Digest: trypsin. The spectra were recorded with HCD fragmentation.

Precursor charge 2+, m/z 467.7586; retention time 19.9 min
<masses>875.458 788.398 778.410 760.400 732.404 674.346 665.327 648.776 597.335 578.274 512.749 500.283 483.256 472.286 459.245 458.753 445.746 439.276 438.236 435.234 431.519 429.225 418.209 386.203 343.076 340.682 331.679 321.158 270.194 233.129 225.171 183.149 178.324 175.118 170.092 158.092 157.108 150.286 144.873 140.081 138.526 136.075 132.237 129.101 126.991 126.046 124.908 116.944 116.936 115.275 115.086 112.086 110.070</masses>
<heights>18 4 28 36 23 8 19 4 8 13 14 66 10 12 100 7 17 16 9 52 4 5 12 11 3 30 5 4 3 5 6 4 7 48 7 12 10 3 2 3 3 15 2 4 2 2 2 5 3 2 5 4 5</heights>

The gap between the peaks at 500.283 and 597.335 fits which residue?
The interval measures 97.052 and matches proline (P), residue mass 97.053.

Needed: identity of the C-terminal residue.
R (arginine).

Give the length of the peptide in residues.
The peptide is 7 residues long.

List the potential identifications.
RLTEPYR - very likely, 95%

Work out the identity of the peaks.
y1 175.118, y3 435.234, y5 665.327, y6 778.410, b2 270.194, b4 500.283, b5 597.335, b6 760.400, y1-18 157.108, y1-17 158.092, y2-17 321.158, y3-17 418.209, b4-17 483.256, a4 472.286, a6 732.404, precursor-18(2+) 458.753, precursor-17(2+) 459.245, imm. R-17 112.086, imm. Y 136.075

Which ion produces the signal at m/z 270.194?
At m/z 270.194 the ion is b2, which denotes the first 2 residues (RL), charge 1+.

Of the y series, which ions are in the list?
y1, y3, y5 and y6.

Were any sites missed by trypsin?
The chain stayed uncut after R1, which makes 1.